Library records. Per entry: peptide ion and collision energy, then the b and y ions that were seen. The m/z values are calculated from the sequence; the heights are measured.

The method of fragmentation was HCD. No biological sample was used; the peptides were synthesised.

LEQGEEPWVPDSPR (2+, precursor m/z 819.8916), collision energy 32
175.119 58 y1
243.134 89 b2
272.172 51 y2
359.204 321 y3
371.193 56 b3
428.214 32 b4
474.231 12 y4
477.246 10 y8²⁺
557.257 26 b5
571.283 999 y5
670.352 87 y6
686.299 27 b6
856.431 54 y7
953.484 869 y8
969.431 11 b8
1068.500 33 b9
1082.526 164 y9
1211.569 50 y10
1268.591 221 y11
1396.649 43 y12

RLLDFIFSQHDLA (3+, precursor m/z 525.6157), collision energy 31
203.139 7 y2
270.192 6 b2
335.661 8 y6²⁺
383.277 15 b3
409.196 52 y7²⁺
455.225 150 y4
498.303 555 b4
583.283 33 y5
629.341 14 b10²⁺
645.372 999 b5
670.315 173 y6
686.854 145 b11²⁺
743.396 14 b12²⁺
758.456 345 b6
817.384 300 y7
905.524 35 b7
1120.615 21 b9

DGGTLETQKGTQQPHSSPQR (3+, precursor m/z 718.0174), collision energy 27
173.056 80 b2
175.119 174 y1
230.077 182 b3
331.125 376 b4
404.707 625 y7²⁺
444.209 123 b5
487.262 169 y4
574.294 231 y5
611.800 479 y11²⁺
672.823 142 b13²⁺
675.847 408 y12²⁺
711.353 124 y6
739.877 175 y13²⁺
789.879 231 b15²⁺
790.400 999 y14²⁺
808.406 767 y7
854.922 738 y15²⁺
911.464 513 y16²⁺

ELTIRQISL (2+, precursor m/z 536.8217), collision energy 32
132.102 320 y1
219.134 538 y2
243.134 148 b2
344.182 31 b3
613.367 95 b5
616.378 279 y5
729.462 258 y6
741.425 250 b6
830.509 999 y7
854.509 272 b7
941.541 108 b8
943.594 47 y8

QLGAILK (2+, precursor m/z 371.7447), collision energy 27
147.113 494 y1
222.663 16 y4²⁺
242.150 308 b2
251.173 27 y5²⁺
260.197 504 y2
299.171 5 b3
307.715 36 y6²⁺
370.208 18 b4
373.281 303 y3
444.318 80 y4
483.293 10 b5
501.340 999 y5
596.377 23 b6
614.424 82 y6

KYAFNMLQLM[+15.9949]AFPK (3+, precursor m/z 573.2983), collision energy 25
147.113 41 y1
244.166 326 y2
305.157 21 y5²⁺
312.661 39 b5²⁺
361.699 126 y6²⁺
363.203 26 b3
378.181 68 b6²⁺
391.234 100 y3
425.728 78 y7²⁺
434.723 81 b7²⁺
462.271 109 y4
482.270 79 y8²⁺
510.271 58 b4
547.790 10 y9²⁺
555.294 46 b9²⁺
609.307 278 y5
624.314 436 b5
628.812 46 b10²⁺
664.331 65 b11²⁺
722.391 637 y6
737.865 12 b12²⁺
755.354 999 b6
850.449 909 y7
868.439 233 b7
963.533 143 y8
996.497 160 b8
1094.574 9 y9
1109.581 18 b9
1327.654 8 b11